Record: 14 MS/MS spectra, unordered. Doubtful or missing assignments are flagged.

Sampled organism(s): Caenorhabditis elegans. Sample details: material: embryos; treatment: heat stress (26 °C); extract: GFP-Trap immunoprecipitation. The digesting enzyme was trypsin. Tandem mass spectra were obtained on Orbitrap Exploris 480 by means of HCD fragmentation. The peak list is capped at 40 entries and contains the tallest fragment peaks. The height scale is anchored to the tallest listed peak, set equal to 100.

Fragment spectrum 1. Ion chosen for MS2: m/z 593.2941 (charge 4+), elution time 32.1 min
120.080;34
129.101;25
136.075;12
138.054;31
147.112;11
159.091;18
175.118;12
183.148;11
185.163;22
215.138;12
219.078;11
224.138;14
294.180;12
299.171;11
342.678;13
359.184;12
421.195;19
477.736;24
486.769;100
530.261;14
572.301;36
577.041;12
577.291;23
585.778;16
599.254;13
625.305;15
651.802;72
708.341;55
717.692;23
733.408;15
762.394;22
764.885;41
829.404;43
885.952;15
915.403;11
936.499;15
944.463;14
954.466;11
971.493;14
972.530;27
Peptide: AM(ox)KDHLELIDQLNDEQERR at M+1
Posterior probability: 0.98
Calculated monoisotopic mass: 2368.1441 Da; Species: Caenorhabditis elegans
Interpreted peaks:
y(1)+: 175.118
y(5)++: 359.184
y(8)++: 530.261
y(10)++: 651.802
y(11)++: 708.341
y(12)++: 764.885
y(13)++: 829.404
y(14)++: 885.952
y(17)+++: 717.692
b(2)+: 219.078
b(5)+: 599.254
b(7)++: 421.195
b(8)+: 954.466
b(8)++: 477.736
y(9)-NH3++: 585.778
prec-CH4SO++++: 577.041
prec-CH4SO++++ isotope: 577.291

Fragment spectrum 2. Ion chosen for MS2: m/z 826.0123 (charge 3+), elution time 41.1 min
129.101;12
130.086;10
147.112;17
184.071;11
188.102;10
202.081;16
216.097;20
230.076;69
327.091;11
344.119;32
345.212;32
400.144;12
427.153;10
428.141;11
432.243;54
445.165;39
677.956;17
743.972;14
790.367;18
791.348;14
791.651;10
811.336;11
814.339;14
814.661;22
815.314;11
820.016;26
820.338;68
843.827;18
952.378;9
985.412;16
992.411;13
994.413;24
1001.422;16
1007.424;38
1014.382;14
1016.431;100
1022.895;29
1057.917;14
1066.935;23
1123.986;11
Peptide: NDNTPSTASPVQFSSDGWDSPTK, carrying a calcium ion in place of two protons (+37.947 Da) at an undetermined site
Posterior probability: 0.40
Interpreted peaks:
y(1)+: 147.112
y(3)+: 345.212
y(4)+: 432.243
y(7)+: 790.367
y(19)++: 1016.431
b(2)+: 230.076
b(3)+: 344.119
b(4)+: 445.165
b(10)+: 985.412
y(1)-H2O+: 129.101
y(1)-NH3+: 130.086
y(19)-H2O++: 1007.424
b(3)-NH3+: 327.091
b(4)-H2O+: 427.153
b(4)-NH3+: 428.141
a(2)+: 202.081
prec-NH3+++: 820.338
int. NT-CO: 188.102
int. NT: 216.097

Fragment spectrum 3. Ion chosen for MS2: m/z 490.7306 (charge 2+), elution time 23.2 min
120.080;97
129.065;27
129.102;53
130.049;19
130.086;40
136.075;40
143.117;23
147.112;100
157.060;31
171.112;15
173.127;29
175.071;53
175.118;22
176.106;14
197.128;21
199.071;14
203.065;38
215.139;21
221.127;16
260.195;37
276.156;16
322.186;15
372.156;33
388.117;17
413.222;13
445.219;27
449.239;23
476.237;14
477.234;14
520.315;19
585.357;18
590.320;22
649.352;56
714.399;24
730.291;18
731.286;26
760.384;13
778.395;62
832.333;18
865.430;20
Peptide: N(deam)SEEM(ox)IIK
Posterior probability: 0.90
Calculated monoisotopic mass: 979.4532 Da
Interpreted peaks:
y(1)+: 147.112
y(2)+: 260.195
y(4)+: 520.315
y(5)+: 649.352
y(6)+: 778.395
y(7)+: 865.430
b(2)+: 203.065
y(1)-H2O+: 129.102
y(1)-NH3+: 130.086
y(5)-CH4SO+: 585.357
y(6)-CH4SO+: 714.399
y(6)-H2O+: 760.384
a(2)+: 175.071

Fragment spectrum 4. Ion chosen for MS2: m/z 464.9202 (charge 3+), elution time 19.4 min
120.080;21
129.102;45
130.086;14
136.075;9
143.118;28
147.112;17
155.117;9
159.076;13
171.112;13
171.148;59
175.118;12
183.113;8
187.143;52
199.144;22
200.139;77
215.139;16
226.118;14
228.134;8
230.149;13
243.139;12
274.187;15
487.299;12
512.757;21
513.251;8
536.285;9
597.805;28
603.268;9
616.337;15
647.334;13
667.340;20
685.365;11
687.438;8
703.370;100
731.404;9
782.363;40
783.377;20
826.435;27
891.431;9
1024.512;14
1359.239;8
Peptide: VVAVNKN(deam)TYEVR
Posterior probability: 0.98
Calculated monoisotopic mass: 1391.7409 Da; Species: Caenorhabditis elegans
Interpreted peaks:
y(1)+: 175.118
y(2)+: 274.187
y(5)+: 667.340
y(6)+: 782.363
y(8)+: 1024.512
y(8)++: 512.757
y(10)++: 597.805
y(11)++: 647.334
b(2)+: 199.144
a(2)+: 171.148
Y immonium: 136.075

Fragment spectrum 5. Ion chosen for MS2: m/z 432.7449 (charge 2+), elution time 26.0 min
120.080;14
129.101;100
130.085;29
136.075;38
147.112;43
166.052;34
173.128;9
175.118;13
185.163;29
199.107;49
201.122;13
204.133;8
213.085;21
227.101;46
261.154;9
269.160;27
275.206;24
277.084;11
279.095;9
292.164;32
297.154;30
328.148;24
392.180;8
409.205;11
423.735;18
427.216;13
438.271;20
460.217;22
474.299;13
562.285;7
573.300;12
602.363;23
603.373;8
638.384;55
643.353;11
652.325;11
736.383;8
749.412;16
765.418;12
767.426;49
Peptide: PETVYKK
Posterior probability: 0.99
Calculated monoisotopic mass: 863.4753 Da; Species: Caenorhabditis elegans
Interpreted peaks:
y(1)+: 147.112
y(2)+: 275.206
y(3)+: 438.271
y(5)+: 638.384
y(6)+: 767.426
b(2)+: 227.101
b(3)+: 328.148
b(4)+: 427.216
y(1)-H2O+: 129.101
y(1)-NH3+: 130.085
y(6)-H2O+: 749.412
b(4)-H2O+: 409.205
a(2)+: 199.107
prec-H2O++: 423.735
int. TV-CO: 173.128
int. TV: 201.122
int. YK: 292.164
Y immonium: 136.075

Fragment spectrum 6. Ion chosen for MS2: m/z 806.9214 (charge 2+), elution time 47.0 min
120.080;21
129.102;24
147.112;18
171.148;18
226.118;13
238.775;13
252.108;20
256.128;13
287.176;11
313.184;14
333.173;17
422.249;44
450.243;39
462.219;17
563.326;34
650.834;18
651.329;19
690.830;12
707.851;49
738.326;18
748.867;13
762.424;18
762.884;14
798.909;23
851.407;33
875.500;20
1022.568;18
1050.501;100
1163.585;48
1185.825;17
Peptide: VVNHIAQLFEEAS(fo)K
Posterior probability: 0.85
Calculated monoisotopic mass: 1611.8257 Da; Species: Caenorhabditis elegans
Interpreted peaks:
y(1)+: 147.112
y(3)+: 333.173
y(4)+: 462.219
y(6)+: 738.326
y(7)+: 851.407
y(9)+: 1050.501
y(10)+: 1163.585
y(11)++: 650.834
y(12)++: 707.851
b(3)+: 313.184
b(4)+: 450.243
b(5)+: 563.326
b(7)+: 762.424
b(8)+: 875.500
b(9)+: 1022.568
y(1)-H2O+: 129.102
y(13)-NH3++: 748.867
a(2)+: 171.148
a(4)+: 422.249
int. NH: 252.108
F immonium: 120.080

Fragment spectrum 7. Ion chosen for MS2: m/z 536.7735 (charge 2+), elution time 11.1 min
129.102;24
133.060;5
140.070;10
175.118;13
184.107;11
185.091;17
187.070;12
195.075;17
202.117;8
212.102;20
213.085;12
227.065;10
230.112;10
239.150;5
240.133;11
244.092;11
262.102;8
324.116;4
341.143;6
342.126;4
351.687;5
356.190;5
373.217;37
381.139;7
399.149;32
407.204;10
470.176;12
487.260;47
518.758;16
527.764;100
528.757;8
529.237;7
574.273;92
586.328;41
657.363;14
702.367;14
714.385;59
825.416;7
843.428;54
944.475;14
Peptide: QTEGAVNPTR
Posterior probability: 0.99
Calculated monoisotopic mass: 1071.5309 Da; Species: Caenorhabditis elegans
Interpreted peaks:
y(1)+: 175.118
y(3)+: 373.217
y(4)+: 487.260
y(5)+: 586.328
y(6)+: 657.363
y(7)+: 714.385
y(8)+: 843.428
y(9)+: 944.475
b(2)+: 230.112
y(3)-NH3+: 356.190
y(8)-H2O+: 825.416
b(2)-H2O+: 212.102
b(2)-NH3+: 213.085
b(3)-H2O+: 341.143
b(3)-NH3+: 342.126
b(4)-NH3+: 399.149
a(2)+: 202.117
prec-H2O++: 527.764
int. EG: 187.070

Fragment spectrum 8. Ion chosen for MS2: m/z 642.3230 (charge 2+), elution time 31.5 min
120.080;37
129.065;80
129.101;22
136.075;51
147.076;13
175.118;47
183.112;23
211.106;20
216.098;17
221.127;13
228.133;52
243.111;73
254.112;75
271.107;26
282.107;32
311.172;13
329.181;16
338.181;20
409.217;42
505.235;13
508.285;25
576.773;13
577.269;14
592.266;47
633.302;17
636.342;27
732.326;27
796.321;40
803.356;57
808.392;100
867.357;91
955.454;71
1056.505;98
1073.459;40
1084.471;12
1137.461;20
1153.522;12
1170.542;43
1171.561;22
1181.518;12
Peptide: INTFD(cam)QVAYR
Posterior probability: 0.90
Calculated monoisotopic mass: 1282.6306 Da; Species: Caenorhabditis elegans
Interpreted peaks:
y(1)+: 175.118
y(2)+: 338.181
y(3)+: 409.217
y(4)+: 508.285
y(5)+: 636.342
y(6)+: 808.392
y(7)+: 955.454
y(8)+: 1056.505
y(9)+: 1170.542
b(2)+: 228.133
b(3)+: 329.181
y(9)-NH3+: 1153.522
y(9)-H2O++: 576.773
y(9)-NH3++: 577.269
b(2)-NH3+: 211.106
b(3)-H2O+: 311.172
int. NT: 216.098
F immonium: 120.080
Y immonium: 136.075

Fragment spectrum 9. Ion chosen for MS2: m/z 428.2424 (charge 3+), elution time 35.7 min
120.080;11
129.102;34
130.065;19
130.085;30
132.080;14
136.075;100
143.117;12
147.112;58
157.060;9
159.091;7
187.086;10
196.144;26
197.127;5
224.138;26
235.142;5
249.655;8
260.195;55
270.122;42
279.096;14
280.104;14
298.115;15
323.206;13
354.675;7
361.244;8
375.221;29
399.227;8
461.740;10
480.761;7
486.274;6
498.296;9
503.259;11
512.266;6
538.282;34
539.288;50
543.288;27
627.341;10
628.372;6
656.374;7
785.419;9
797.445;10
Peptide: no peptide assigned

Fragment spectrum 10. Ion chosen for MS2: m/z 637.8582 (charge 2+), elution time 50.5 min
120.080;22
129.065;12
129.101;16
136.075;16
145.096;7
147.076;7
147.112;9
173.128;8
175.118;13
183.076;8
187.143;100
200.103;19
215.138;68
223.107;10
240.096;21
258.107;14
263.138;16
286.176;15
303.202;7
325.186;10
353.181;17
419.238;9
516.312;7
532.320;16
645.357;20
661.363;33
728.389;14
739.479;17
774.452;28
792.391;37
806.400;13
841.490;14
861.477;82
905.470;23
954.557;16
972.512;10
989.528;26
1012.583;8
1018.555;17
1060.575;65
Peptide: TLAQSIELRPF
Posterior probability: 0.99
Calculated monoisotopic mass: 1273.7030 Da; Species: Caenorhabditis elegans
Interpreted peaks:
y(2)+: 263.138
y(3)+: 419.238
y(4)+: 532.320
y(5)+: 661.363
y(6)+: 774.452
y(7)+: 861.477
y(8)+: 989.528
y(9)+: 1060.575
b(2)+: 215.138
b(3)+: 286.176
b(9)+: 1012.583
y(8)-NH3+: 972.512
a(2)+: 187.143
int. AQ: 200.103
F immonium: 120.080

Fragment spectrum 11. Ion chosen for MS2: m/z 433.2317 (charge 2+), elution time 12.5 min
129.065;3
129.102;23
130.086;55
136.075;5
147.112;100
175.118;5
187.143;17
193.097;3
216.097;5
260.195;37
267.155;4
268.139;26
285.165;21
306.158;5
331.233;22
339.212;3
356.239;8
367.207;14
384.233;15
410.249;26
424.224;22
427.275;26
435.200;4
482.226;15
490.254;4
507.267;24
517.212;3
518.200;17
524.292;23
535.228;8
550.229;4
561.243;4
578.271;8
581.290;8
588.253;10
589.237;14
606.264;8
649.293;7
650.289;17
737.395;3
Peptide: QRVC(triox)ALK
Posterior probability: 0.90
Calculated monoisotopic mass: 864.4487 Da; Species: Caenorhabditis elegans
Interpreted peaks:
y(1)+: 147.112
y(2)+: 260.195
y(3)+: 331.233
y(4)+: 482.226
y(5)+: 581.290
y(6)+: 737.395
b(2)+: 285.165
b(3)+: 384.233
b(4)+: 535.228
b(5)+: 606.264
y(1)-H2O+: 129.102
y(1)-NH3+: 130.086
b(2)-H2O+: 267.155
b(2)-NH3+: 268.139
b(3)-NH3+: 367.207
b(4)-H2O+: 517.212
b(4)-NH3+: 518.200
b(5)-H2O+: 588.253
b(5)-NH3+: 589.237
a(3)+: 356.239
a(5)+: 578.271
prec-H2O++: 424.224

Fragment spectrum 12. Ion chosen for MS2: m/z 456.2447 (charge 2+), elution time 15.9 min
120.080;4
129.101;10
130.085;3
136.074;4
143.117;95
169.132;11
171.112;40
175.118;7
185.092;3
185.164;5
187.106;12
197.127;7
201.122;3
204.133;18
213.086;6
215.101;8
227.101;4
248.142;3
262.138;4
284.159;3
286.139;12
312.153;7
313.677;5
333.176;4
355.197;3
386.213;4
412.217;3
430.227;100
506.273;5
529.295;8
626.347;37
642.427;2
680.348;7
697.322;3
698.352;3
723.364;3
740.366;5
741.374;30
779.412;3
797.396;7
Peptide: AVDPVPE(cam)K
Posterior probability: 0.45
Also possible: AVDPVPEK(cam) (0.30)
Interpreted peaks, assuming the first:
y(2)+: 333.176
y(3)+: 430.227
y(4)+: 529.295
y(5)+: 626.347
y(5)++: 313.677
y(6)+: 741.374
b(2)+: 171.112
b(3)+: 286.139
y(1)-H2O+: 129.101
y(1)-NH3+: 130.085
y(3)-H2O+: 412.217
y(6)-H2O+: 723.364
a(2)+: 143.117
int. PV-CO: 169.132
int. DP-CO: 185.092
int. VD-CO: 187.106
int. PV: 197.127
int. DP: 213.086
int. VD: 215.101
int. VDP: 312.153

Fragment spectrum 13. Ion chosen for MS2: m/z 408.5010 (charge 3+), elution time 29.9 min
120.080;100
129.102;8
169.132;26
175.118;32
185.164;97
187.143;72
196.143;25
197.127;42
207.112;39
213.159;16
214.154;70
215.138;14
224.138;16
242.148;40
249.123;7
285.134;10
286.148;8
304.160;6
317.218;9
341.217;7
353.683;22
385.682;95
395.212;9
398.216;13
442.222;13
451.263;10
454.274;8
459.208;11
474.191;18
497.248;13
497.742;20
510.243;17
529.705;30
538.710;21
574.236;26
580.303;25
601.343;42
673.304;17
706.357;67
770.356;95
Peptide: FEYIEAEER + a calcium ion in place of two protons (+37.947 Da) (site open)
Posterior probability: 0.40
Interpreted peaks:
y(1)+: 175.118
y(2)+: 304.160
y(7)++: 474.191
y(8)++: 538.710
y(2)-H2O+: 286.148
y(8)-H2O++: 529.705
a(2)+: 249.123
F immonium: 120.080

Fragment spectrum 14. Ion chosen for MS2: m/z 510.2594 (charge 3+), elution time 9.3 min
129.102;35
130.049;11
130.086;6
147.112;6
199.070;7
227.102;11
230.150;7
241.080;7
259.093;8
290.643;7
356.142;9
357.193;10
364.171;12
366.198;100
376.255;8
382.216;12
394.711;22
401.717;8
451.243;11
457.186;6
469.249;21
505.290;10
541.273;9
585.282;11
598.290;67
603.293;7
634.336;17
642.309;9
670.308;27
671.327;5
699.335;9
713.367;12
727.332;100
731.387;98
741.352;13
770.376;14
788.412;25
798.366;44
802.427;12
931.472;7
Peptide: (cam)-RPASEEAPEETKK
Posterior probability: 0.70
Interpreted peaks:
y(1)+: 147.112
y(3)+: 376.255
y(4)+: 505.290
y(5)+: 634.336
y(6)+: 731.387
y(6)++: 366.198
y(7)+: 802.427
y(7)++: 401.717
y(8)+: 931.472
b(3)+: 382.216
b(4)+: 469.249
b(5)+: 598.290
b(6)+: 727.332
b(6)++: 364.171
b(7)+: 798.366
y(1)-H2O+: 129.102
y(1)-NH3+: 130.086
y(6)-H2O+: 713.367
y(6)-H2O++: 357.193
b(4)-H2O+: 451.243
b(5)-H2O++: 290.643
a(6)+: 699.335
a(7)+: 770.376
int. PE: 227.102
int. TK: 230.150
int. EE-H2O: 241.080
int. EE: 259.093
int. PEE: 356.142
int. PEETK: 585.282